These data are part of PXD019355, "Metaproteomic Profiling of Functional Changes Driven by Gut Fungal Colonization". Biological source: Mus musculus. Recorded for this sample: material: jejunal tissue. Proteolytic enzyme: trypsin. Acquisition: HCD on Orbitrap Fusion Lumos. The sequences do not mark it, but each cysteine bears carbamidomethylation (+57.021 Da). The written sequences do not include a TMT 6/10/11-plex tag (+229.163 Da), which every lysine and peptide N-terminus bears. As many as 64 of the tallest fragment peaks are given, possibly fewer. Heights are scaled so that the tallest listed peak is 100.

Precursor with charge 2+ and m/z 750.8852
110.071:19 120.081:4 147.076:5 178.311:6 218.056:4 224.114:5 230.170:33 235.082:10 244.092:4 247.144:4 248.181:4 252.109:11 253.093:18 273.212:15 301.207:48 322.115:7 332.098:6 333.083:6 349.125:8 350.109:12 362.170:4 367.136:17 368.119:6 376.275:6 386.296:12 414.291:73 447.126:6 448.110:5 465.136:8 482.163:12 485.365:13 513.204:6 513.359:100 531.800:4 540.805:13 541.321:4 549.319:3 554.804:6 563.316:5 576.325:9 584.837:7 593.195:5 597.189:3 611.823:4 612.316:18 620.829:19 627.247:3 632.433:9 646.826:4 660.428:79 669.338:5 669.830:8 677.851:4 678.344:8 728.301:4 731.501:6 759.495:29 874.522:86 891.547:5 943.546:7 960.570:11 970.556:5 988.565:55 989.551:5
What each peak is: 110.071: immonium H, 120.081: immonium F, 147.076: y1, 224.114: int. NH-CO, 230.170: cleaved tag, 244.092: y2-NH3, 247.144: int. VF, 252.109: int. NH, 253.093: int. HD, 273.212: a1, 301.207: b1, 362.170: int. FVD, 367.136: int. DNH, 386.296: a2, 414.291: b2, 482.163: int. DNHD, 485.365: a3, 513.204: y4, 513.359: b3, 554.804: b8-NH3++, 563.316: b8++, 611.823: b9-H2O++, 612.316: b9-NH3++, 620.829: b9++, 627.247: y5, 632.433: a4, 660.428: b4, 669.338: b10-NH3++, 677.851: b10++, 731.501: a5, 759.495: b5, 874.522: b6, 960.570: a7, 970.556: b7-H2O, 988.565: b7
Call: ALVFVDNHDNQ
Reliability: 99%
Precursor mass error: -0.9 ppm; Share of listed intensity explained: 80%; Bonds covered: 10 of 10; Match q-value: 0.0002; Cleavage: one end was not made by the enzyme; Order not fixed by the main ion series: none